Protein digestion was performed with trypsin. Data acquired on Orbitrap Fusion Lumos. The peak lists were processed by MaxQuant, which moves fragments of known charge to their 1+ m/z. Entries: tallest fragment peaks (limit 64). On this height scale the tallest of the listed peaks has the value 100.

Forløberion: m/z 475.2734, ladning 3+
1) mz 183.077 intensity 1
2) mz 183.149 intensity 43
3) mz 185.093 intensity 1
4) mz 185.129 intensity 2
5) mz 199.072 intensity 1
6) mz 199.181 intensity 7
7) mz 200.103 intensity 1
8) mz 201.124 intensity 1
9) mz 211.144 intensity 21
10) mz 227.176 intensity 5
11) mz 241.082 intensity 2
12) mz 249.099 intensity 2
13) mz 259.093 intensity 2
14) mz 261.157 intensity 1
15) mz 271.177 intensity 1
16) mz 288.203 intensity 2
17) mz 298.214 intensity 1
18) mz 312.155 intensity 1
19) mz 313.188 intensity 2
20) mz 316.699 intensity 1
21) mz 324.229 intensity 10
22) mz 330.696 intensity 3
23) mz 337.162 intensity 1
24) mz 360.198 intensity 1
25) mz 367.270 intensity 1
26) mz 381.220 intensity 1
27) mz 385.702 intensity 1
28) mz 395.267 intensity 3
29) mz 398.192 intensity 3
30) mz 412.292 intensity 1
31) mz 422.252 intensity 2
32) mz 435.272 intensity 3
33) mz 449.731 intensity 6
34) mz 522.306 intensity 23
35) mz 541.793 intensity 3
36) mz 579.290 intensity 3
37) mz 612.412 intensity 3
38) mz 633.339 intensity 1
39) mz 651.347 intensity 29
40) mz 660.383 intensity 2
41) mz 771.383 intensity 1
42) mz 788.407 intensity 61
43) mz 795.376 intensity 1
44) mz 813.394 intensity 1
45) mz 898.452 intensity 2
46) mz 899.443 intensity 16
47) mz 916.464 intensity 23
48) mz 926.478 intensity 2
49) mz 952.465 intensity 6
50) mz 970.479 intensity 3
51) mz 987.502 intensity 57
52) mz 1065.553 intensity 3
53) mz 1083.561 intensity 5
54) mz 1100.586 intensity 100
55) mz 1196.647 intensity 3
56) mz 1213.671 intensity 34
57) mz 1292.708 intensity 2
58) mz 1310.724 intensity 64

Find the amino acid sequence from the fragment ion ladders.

The neutral mass of the precursor (m/z 475.2734, 3+) is 1422.798 Da.

y series, C-terminal end first, starting from the mass of water plus a proton (19.018):
y2 288.203: +269.185 = possibly L/I + R
y3 435.272: +147.069 = F
y4 522.306: +87.034 = S
y5 651.347: +129.041 = E
y6 788.407: +137.060 = H
y7 916.464: +128.057 = Q
y8 987.502: +71.038 = A
y9 1100.586: +113.084 = L/I
y10 1213.671: +113.085 = L/I
y11 1310.724: +97.053 = P
Interval from the last y ion to the full peptide (MH+): 113.08 = L/I

The b series goes from the N-terminus, and its starting value is a proton (1.007):
b2 211.144: +210.137 = possibly L/I + P
b3 324.229: +113.085 = L/I

Putting the steps together: LPLLAQHESF<269.185>. This is not a full sequence. Read L as L or I.

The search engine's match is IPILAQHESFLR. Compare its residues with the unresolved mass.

- LR: calculated 269.185, observed 269.185
Total: 1422.798 Da calculated, 1422.798 Da from the precursor.

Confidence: secure, 99%
Fragment ions: 183.149 -> a2 | 185.129 -> internal LA | 199.181 -> internal IL-CO | 200.103 -> internal AQ | 211.144 -> b2 | 227.176 -> internal IL | 271.177 -> y2-NH3 | 288.203 -> y2 | 298.214 -> internal ILA | 313.188 -> internal LAQ | 324.229 -> b3 | 337.162 -> internal AQH | 385.702 -> y6-H2O 2+ | 395.267 -> internal PILA | 435.272 -> y3 | 449.731 -> y7-H2O 2+ | 522.306 -> y4 | 541.793 -> y9-H2O 2+ | 633.339 -> y5-H2O | 651.347 -> y5 | 660.383 -> internal PILAQH | 771.383 -> y6-NH3 | 788.407 -> y6 | 898.452 -> y7-H2O | 899.443 -> y7-NH3 | 916.464 -> y7 | 970.479 -> y8-NH3 | 987.502 -> y8 | 1083.561 -> y9-NH3 | 1100.586 -> y9 | 1196.647 -> y10-NH3 | 1213.671 -> y10 | 1292.708 -> y11-H2O | 1310.724 -> y11